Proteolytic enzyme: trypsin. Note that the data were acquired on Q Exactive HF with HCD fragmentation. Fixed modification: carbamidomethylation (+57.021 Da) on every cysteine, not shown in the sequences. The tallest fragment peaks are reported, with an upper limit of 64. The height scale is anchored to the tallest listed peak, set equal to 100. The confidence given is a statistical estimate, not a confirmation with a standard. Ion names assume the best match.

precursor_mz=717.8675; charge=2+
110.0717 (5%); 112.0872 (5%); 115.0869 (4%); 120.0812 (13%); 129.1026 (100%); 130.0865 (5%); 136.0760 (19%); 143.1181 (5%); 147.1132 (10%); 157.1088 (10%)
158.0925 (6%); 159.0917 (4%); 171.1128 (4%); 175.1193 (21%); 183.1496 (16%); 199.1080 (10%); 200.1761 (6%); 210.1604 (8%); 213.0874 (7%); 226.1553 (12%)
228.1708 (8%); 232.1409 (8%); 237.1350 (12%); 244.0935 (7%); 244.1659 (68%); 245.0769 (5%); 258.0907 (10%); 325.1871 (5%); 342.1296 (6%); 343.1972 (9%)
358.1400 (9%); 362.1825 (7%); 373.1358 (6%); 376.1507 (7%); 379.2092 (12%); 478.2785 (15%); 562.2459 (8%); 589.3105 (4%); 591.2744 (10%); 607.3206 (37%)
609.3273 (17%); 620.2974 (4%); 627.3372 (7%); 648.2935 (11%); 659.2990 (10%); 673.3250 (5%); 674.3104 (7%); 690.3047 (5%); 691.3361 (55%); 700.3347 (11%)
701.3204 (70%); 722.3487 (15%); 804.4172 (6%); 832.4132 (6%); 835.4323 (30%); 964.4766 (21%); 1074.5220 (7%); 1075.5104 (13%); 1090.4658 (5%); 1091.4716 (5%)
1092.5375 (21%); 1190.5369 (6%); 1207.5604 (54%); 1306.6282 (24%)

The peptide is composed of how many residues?
Residues: 12.

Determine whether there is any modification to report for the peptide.
None.

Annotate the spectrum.
175.12 is y1 +R, 232.14 is y2 +G, 379.21 is y3 +F, 478.28 is y4 +V, 607.32 is y5 +E, 722.35 is y6 +D, 835.43 is y7 +L, 964.48 is y8 +E, 1092.54 is y9 +Q, 1207.56 is y10 +D, 1306.63 is y11 +V, 228.17 is b2 +KV, 343.20 is b3 +D, 157.11 is y1-18, 158.09 is y1-17, 362.18 is y3-17, 589.31 is y5-18, 1074.52 is y9-18, 1075.51 is y9-17, 1190.54 is y10-17, 210.16 is b2-18, 325.19 is b3-18, 200.18 is a2, 373.14 is internal DQE, 112.09 is R-17 immonium, 120.08 is F immonium

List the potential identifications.
KVDQELDEVFGR
Reliability: high, 99%